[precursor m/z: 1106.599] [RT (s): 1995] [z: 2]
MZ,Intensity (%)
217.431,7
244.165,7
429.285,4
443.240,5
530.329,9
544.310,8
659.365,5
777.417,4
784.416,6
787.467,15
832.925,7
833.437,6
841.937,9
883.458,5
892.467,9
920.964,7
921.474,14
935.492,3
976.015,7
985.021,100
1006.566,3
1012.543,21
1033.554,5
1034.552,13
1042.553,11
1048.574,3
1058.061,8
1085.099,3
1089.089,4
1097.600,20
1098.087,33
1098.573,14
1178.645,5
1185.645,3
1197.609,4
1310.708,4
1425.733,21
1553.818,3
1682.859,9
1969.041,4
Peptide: RTGQPMIHIYLDKETGKPK (prob. 0.99)
Chemical formula: C98H162N28O28S | Calculated monoisotopic mass: 2211.1834 Da | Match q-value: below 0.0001 | Source protein: RNA-binding protein EWS (Ewsr1, Q61545) | Organism: Mus musculus
Interpreted peaks: 244.165 y2, 429.285 y4, 443.240 b4, 530.329 y5, 659.365 y6, 777.417 b13++, 784.416 b7, 787.467 y7, 832.925 b14-H2O++, 833.437 b14-NH3++, 841.937 b14++, 883.458 b15-H2O++, 892.467 b15++, 920.964 b16++, 921.474 b8, 976.015 b17-H2O++, 985.021 b17++, 1006.566 a9, 1033.554 b18++, 1034.552 b9, 1097.600 precursor-H2O++, 1098.087 precursor-NH3++, 1178.645 y10, 1197.609 b10, 1310.708 b11, 1425.733 b12, 1553.818 b13, 1682.859 b14, 1969.041 b17

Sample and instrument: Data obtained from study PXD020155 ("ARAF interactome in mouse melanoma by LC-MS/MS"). Species: Mus musculus. The sample: strain: NRAS-mutated mouse melanoma cells; material: cultured melanoma cells; medium: HAM F-12 with 10% fetal bovine serum; extract: anti-ARAF immunoprecipitation, on-bead tryptic digest. Enzymatic digestion was performed using trypsin. The mass spectrometer used was Q Exactive HF-X, with HCD as the fragmentation method.